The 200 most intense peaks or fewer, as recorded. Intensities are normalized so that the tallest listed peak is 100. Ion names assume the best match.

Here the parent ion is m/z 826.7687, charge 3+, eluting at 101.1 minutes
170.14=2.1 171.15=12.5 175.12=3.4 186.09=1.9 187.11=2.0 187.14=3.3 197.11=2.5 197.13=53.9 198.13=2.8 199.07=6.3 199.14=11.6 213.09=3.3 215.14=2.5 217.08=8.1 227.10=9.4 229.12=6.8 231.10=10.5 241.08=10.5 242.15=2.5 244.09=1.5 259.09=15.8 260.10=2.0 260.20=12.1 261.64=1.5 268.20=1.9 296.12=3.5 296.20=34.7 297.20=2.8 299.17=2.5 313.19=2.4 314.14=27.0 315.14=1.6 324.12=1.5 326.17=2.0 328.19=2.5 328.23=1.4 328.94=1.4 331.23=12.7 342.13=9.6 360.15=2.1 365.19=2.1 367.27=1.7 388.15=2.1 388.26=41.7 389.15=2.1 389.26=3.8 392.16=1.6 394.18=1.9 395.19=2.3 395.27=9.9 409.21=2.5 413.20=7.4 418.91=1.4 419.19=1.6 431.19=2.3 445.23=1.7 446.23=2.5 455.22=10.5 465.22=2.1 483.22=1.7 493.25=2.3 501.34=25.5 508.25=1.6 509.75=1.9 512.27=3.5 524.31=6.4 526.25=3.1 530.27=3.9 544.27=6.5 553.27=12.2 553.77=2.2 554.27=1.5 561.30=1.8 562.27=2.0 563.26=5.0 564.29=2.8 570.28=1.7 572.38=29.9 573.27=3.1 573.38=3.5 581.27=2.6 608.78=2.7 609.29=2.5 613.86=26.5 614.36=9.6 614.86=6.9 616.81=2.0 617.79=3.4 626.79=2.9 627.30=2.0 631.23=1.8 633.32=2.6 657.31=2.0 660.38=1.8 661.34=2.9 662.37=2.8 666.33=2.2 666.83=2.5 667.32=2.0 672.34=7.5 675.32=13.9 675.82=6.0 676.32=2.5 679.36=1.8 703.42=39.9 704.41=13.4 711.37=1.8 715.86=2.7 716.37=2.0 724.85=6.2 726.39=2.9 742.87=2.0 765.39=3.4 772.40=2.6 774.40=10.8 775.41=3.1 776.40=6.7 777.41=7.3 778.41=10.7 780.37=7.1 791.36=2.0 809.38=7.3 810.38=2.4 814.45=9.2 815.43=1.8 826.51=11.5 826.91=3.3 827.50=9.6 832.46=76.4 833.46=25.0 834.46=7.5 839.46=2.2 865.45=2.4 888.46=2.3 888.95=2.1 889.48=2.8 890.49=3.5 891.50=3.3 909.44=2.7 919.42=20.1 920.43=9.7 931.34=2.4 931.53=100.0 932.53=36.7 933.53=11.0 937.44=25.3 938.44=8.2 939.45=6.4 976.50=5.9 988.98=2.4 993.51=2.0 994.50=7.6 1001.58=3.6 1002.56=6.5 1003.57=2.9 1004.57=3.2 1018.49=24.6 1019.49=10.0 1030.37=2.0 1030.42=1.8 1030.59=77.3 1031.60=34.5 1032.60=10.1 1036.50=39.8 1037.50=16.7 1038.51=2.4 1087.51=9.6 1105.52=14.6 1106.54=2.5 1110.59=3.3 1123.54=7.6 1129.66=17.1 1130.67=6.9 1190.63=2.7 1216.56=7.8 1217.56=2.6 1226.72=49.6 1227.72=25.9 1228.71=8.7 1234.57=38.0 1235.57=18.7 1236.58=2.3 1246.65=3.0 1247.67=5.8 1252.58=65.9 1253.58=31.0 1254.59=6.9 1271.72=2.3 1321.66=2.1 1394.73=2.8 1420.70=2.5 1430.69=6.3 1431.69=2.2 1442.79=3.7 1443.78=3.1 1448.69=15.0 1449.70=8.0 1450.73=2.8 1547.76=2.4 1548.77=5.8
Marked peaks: 260.20 [y_2 +LK] | 331.23 [y_3 +A] | 388.26 [y_4 +G] | 501.34 [y_5 +I] | 572.38 [y_6 +A] | 703.42 [y_7 +M] | 832.46 [y_8 +E] | 931.53 [y_9 +V] | 1030.59 [y_10 +V] | 1129.66 [y_11 +V] | 1226.72 [y_12 +P] | 613.86 [y_12^2] | 1442.79 [y_14 +SE] | 259.09 [b_2 +EE] | 544.27 [b_5 +TLA] | 809.38 [b_7 +QH] | 937.44 [b_9 +GA] | 1036.50 [b_10 +V] | 1123.54 [b_11 +S] | 562.27 [b_11^2] | 1252.58 [b_12 +E] | 626.79 [b_12^2] | 675.32 [b_13^2 +P] | 1448.69 [b_14 +V] | 724.85 [b_14^2] | 1547.76 [b_15 +V] | 774.40 [b_15^2] | 814.45 [y_8-18] | 815.43 [y_8-17] | 241.08 [b_2-18] | 342.13 [b_3-18] | 455.22 [b_4-18] | 526.25 [b_5-18] | 791.36 [b_7-18] | 919.42 [b_9-18] | 1018.49 [b_10-18] | 509.75 [b_10-18^2] | 1105.52 [b_11-18] | 553.27 [b_11-18^2] | 1234.57 [b_12-18] | 617.79 [b_12-18^2] | 1430.69 [b_14-18] | 715.86 [b_14-18^2] | 765.39 [b_15-18^2] | 231.10 [a_2] | 909.44 [a_9] | 1420.70 [a_14] | 171.15 [VV-28 internal] | 187.11 [VS internal] | 187.14 [TL-28 internal] | 197.13 [PV internal] | 199.07 [SE-18 internal] | 199.14 [VV internal] | 215.14 [TL internal] | 217.08 [SE internal] | 227.10 [EP internal] | 229.12 [VE internal] | 242.15 [AIG internal] | 296.12 [SEP-18 internal] | 296.20 [PVV internal] | 313.19 [LAQ internal] | 314.14 [SEP internal] | 326.17 [EPV internal] | 328.19 [VVE internal] | 365.19 [HGAV internal] | 394.18 [AQHG internal] | 395.27 [PVVV internal] | 413.20 [VSEP internal] | 431.19 [VEMA internal] | 524.31 [PVVVE internal] | 198.13 [PV internal 13C] | 260.10 [b_2 13C] | 297.20 [PVV internal 13C] | 315.14 [SEP internal 13C] | 389.26 [y_4 13C] | 553.77 [b_11-18^2 13C] | 554.27 [b_11-18^2 13C2] | 573.38 [y_6 13C] | 614.36 [y_12^2 13C] | 614.86 [y_12^2 13C2] | 675.82 [b_13^2 13C] | 676.32 [b_13^2 13C2] | 704.41 [y_7 13C] | 810.38 [b_7 13C] | 833.46 [y_8 13C] | 834.46 [y_8 13C2] | 920.43 [b_9-18 13C] | 932.53 [y_9 13C] | 933.53 [y_9 13C2] | 938.44 [b_9 13C] | 1019.49 [b_10-18 13C] | 1031.60 [y_10 13C] | 1032.60 [y_10 13C2] | 1037.50 [b_10 13C] | 1038.51 [b_10 13C2] | 1130.67 [y_11 13C] | 1227.72 [y_12 13C] | 1228.71 [y_12 13C2] | 1235.57 [b_12-18 13C] | 1236.58 [b_12-18 13C2] | 1253.58 [b_12 13C] | 1254.59 [b_12 13C2] | 1431.69 [b_14-18 13C] | 1449.70 [b_14 13C]
Peptide: EETLAQHGAVSEPVVVEMAIGALK
Est. probability: 99%
Mods: none; Theoretical neutral mass: 2477.2836 Da; Explained intensity: 83%; Protein: Nicotinamide-nucleotide amidohydrolase PncC (pncC, P0A6G3); Species: Escherichia coli; Observed mass: 2477.284 Da

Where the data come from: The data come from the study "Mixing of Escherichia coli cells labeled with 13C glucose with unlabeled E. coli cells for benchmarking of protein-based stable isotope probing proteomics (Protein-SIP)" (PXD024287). In terms of species, the sample is from Escherichia coli. Recorded for this sample: strain: K-12; material: cell pellet; medium: M9 minimal medium with glucose. Proteins were cut into peptides with trypsin. Instrument = Q Exactive Plus; fragmentation = HCD.